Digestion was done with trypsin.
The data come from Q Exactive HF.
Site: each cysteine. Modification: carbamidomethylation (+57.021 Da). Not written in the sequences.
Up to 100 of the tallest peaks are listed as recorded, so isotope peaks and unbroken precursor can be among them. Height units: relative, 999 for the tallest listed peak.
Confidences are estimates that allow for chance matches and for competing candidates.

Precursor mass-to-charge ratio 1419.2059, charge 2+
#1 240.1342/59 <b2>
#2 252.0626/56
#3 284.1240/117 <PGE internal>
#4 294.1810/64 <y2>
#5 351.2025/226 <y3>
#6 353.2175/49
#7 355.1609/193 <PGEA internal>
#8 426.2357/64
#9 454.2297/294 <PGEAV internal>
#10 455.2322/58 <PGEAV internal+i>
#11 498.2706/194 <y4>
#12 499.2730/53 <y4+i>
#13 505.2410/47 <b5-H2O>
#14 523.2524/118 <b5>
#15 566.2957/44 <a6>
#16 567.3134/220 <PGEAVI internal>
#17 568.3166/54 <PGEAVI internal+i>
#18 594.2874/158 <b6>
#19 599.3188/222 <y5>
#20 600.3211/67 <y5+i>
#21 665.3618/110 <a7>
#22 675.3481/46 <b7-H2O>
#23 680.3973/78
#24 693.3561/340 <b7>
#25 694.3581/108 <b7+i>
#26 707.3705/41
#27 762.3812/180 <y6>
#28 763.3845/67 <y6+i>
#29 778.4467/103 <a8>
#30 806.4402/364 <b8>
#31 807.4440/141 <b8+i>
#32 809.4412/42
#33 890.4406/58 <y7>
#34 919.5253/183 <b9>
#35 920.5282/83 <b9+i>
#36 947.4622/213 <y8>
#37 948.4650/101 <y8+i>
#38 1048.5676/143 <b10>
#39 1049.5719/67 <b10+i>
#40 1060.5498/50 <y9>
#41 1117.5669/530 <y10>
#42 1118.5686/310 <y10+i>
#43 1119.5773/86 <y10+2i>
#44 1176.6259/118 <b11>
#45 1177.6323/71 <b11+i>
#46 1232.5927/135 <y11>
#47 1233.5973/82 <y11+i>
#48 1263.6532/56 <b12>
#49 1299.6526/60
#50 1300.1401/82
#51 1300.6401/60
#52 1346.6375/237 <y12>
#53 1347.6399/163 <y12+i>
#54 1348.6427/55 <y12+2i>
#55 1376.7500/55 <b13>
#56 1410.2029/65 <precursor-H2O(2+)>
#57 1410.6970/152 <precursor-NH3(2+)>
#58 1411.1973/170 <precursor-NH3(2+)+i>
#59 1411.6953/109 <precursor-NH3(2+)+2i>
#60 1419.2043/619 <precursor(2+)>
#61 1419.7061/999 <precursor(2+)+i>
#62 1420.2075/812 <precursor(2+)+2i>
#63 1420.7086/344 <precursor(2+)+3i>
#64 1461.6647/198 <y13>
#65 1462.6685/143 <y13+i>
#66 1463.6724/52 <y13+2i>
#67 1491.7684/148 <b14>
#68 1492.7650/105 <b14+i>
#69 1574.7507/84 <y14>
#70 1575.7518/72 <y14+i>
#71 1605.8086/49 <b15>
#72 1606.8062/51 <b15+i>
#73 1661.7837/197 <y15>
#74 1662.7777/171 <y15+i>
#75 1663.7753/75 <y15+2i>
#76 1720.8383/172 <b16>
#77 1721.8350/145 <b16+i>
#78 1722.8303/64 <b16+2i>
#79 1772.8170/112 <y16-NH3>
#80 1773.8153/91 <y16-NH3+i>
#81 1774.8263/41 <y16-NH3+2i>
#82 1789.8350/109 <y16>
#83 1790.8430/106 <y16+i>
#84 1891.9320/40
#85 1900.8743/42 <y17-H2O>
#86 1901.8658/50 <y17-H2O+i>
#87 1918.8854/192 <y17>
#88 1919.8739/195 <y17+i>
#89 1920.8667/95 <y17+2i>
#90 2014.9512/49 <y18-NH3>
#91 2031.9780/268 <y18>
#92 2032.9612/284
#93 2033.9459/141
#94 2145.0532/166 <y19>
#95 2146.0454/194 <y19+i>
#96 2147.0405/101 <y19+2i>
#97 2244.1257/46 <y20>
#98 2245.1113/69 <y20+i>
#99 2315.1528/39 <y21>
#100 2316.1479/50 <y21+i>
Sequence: [Gln->pyro-Glu]-QKPGEAVILEQSIDNDGLGQYTFGFK 0.99
PTMs: cyclisation to pyroglutamate on the N-terminus; Molecular formula: C128H193N31O42; Monoisotopic mass: 2836.3919 Da; Matched intensity: 93%; Protein: Endocuticle structural glycoprotein Abd-6 (Abd-6, A0A222NTA4); Protein positions: 19-44; Neutral mass: 2836.397 Da; Stretches of unproven order: Q1-K2, P3-E5, F25-K26